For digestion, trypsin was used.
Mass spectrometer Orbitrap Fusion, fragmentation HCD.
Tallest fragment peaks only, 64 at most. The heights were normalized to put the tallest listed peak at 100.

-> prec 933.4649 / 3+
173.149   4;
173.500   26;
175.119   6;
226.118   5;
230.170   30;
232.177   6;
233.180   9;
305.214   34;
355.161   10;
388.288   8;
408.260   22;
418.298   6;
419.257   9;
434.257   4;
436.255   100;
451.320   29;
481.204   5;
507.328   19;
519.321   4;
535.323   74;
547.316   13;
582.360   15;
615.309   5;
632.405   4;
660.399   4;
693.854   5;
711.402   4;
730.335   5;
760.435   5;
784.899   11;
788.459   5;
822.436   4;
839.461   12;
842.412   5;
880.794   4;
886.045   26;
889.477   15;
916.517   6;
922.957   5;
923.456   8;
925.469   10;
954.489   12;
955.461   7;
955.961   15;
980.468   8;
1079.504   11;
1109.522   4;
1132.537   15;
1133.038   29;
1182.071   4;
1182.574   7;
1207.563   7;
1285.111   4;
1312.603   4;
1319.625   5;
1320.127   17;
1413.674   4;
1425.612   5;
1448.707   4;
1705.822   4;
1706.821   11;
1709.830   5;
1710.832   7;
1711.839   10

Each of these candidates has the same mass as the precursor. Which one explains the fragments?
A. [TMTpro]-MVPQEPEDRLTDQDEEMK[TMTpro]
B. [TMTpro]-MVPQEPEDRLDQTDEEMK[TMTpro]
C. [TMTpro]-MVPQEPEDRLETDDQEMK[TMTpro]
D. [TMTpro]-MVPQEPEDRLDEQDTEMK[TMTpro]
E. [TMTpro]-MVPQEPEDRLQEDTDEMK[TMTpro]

Chosen: C ([TMTpro]-MVPQEPEDRLETDDQEMK[TMTpro]). Ion types: b and y; matched: 13 for A, 13 for B, 17 for C, 13 for D and 13 for E.

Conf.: high, 99%
Peaks accounted for: 226.12 [int(PQ)], 305.21 [intact tag], 355.16 [int(PQE)], 408.26 [a1], 436.26 [b1], 451.32 [y1], 507.33 [a2], 535.32 [b2], 582.36 [y2], 693.85 [b9++], 711.40 [y3], 760.44 [b4], 784.90 [y10++], 822.44 [y4-NH3], 839.46 [y4], 842.41 [y11++], 889.48 [b5], 922.96 [b13++], 923.46 [b13++ isotope], 954.49 [y5], 955.46 [y13++], 955.96 [y13++ isotope], 980.47 [b14++], 1132.54 [y16++], 1133.04 [y16++ isotope], 1182.07 [y17++], 1182.57 [y17++ isotope]